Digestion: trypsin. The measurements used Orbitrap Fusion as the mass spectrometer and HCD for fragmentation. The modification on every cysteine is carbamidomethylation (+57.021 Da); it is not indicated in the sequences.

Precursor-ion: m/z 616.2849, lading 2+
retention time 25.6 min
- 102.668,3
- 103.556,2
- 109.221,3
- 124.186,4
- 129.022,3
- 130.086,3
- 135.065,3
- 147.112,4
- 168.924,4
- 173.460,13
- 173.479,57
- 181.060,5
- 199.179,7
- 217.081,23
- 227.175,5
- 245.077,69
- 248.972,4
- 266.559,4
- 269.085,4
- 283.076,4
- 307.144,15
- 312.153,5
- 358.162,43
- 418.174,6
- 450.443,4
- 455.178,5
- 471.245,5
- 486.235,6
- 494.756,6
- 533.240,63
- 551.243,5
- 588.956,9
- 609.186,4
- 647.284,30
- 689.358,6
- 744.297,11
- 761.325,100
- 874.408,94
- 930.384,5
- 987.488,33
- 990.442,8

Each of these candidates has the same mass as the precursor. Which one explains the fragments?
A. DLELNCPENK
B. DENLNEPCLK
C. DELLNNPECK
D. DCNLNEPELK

Answer: C
Series b and y, matched ions: 6 for A, 3 for B, 10 for C and 1 for D.

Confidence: 99%
Fragment assignments: 130.086 (y1-NH3) | 147.112 (y1) | 199.179 (int. LL-CO) | 217.081 (a2) | 227.175 (int. LL) | 245.077 (b2) | 307.144 (y2) | 358.162 (b3) | 418.174 (y3-H2O) | 471.245 (b4) | 533.240 (y4) | 647.284 (y5) | 744.297 (y6-NH3) | 761.325 (y6) | 874.408 (y7) | 987.488 (y8)